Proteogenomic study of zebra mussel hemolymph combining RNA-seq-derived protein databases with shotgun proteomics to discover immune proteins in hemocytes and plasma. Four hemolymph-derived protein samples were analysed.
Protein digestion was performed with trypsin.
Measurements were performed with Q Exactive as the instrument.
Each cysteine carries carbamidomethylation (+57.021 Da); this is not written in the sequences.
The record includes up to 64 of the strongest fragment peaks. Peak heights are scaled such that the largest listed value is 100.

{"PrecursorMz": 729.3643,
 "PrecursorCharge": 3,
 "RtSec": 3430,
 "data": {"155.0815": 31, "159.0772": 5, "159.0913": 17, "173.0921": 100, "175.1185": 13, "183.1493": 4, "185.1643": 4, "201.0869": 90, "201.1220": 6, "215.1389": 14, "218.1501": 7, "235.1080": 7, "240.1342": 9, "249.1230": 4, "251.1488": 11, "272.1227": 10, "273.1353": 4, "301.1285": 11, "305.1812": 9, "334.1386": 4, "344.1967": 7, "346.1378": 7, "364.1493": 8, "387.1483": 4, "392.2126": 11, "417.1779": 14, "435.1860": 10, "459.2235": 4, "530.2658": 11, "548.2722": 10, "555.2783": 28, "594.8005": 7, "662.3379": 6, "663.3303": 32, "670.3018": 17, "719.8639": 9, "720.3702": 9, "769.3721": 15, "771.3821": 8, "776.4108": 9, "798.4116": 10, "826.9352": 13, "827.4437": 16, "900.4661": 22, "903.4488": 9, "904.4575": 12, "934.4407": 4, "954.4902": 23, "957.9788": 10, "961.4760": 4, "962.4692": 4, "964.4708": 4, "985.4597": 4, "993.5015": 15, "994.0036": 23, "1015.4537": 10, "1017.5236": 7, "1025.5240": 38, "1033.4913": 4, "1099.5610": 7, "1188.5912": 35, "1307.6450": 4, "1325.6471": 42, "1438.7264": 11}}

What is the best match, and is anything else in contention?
{"AEADFTLIHYAGKVDYSSAK": "99%"}

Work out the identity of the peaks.
173.09 [a2], 201.09 [b2], 1325.65 [y12], 1025.52 [y10], 1188.59 [y11], 663.33 [y12++], 555.28 [y5], 954.49 [y9], 994.00 [y18++ iso1], 900.47 [y16++], 670.30 [y6], 827.44 [y15++ iso1], 769.37 [y7], 993.50 [y18++], 215.14 [internal TL], 826.94 [y15++], 392.21 [y4], 251.15 [internal IH], 1438.73 [y13], 301.13 [internal HY], 435.19 [internal ADFT], 957.98 [y17++], 272.12 [b3], 305.18 [y3], 720.37 [y13++ iso1], 719.86 [y13++], 776.41 [y14++], 364.15 [internal DFT], 594.80 [y11++], 235.11 [internal YA], 346.14 [internal DFT-H2O], 218.15 [y2], 201.12 [y2-NH3], 159.08 [internal SA], 387.15 [b4], 1307.65 [y12-H2O], 249.12 [internal FT], 334.14 [internal ADF], 273.14 [internal HY-CO]

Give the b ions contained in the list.
b2, b3 and b4.

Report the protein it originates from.
Myosin motor domain-containing protein (DPMN_026642, A0A9D4RDQ0), residues 468 to 487.

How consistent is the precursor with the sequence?
Compared with the calculated m/z (729.3637), the error amounts to +0.9 ppm.